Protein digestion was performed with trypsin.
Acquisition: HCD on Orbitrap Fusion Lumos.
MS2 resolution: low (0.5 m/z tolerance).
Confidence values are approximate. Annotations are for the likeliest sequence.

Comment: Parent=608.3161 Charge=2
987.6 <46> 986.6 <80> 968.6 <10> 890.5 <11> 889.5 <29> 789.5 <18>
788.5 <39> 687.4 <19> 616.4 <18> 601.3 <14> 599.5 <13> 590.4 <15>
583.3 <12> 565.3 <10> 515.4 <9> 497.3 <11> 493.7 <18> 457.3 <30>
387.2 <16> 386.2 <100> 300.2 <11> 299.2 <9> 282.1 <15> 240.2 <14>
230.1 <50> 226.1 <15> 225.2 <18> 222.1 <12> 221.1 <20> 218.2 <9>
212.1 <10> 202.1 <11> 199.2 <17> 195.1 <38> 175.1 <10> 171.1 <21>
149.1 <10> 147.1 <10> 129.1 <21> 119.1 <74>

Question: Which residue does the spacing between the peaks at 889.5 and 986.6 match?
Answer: The match is proline (P): gap 97.1, residue mass 97.1.

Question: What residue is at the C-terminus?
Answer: K, lysine.

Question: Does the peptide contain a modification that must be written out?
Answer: No, none.

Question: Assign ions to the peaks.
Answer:
| m/z | ion |
|---|---|
| 147.1 | y1 +K |
| 218.2 | y2 +A |
| 386.2 | y4 +PA |
| 515.4 | y5 +E |
| 616.4 | y6 +T |
| 687.4 | y7 +A |
| 788.5 | y8 +T |
| 889.5 | y9 +T |
| 986.6 | y10 +P |
| 230.1 | b2 +TQ |
| 129.1 | y1-H2O |
| 497.3 | y5-H2O |
| 968.6 | y10-H2O |
| 212.1 | b2-H2O |
| 583.3 | b6-NH3 |
| 202.1 | a2 |
| 299.2 | a3 |
| 599.5 | p-H2O++ |
| 387.2 | y4 iso1 |
| 789.5 | y8 iso1 |
| 890.5 | y9 iso1 |
| 987.6 | y10 iso1 |

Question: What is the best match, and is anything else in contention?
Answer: TQPTTATEPAAK
Posterior probability: 99%